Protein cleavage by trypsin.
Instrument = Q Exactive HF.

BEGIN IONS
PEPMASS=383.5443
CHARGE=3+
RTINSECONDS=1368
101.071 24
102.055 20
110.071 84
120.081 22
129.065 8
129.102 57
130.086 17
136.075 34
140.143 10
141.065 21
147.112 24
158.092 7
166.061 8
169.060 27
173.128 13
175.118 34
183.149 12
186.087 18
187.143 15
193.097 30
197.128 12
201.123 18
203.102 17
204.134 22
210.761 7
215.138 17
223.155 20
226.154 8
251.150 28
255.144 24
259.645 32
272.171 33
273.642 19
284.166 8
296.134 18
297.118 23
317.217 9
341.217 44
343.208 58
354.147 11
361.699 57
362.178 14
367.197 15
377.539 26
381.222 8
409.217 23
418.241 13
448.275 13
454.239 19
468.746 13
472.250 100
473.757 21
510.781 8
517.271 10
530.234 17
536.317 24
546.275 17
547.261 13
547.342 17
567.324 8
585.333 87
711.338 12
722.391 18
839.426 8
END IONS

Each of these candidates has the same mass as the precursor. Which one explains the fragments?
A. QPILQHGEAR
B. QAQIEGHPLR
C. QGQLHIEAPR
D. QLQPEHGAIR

Selected: C, QGQLHIEAPR. Counting the matched b and y ions gives 2 for A, 2 for B, 10 for C and 3 for D.

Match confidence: 99%
What each peak is:
101.071 → a1
102.055 → imm(E)
110.071 → imm(H)
158.092 → a2
169.060 → b2-NH3
175.118 → y1
186.087 → b2
223.155 → int(LH-CO)
251.150 → int(LH)
255.144 → y2-NH3
272.171 → y2
273.642 → b5-H2O^2
284.166 → y5-H2O^2
296.134 → b3-H2O
297.118 → b3-NH3
343.208 → y3
361.699 → y6^2
377.539 → parent-H2O^3
409.217 → b4-H2O
418.241 → y7^2
454.239 → y4-H2O
472.250 → y4
473.757 → y8-NH3^2
510.781 → y9^2
546.275 → b5-H2O
547.261 → b5-NH3
567.324 → y5-H2O
585.333 → y5
722.391 → y6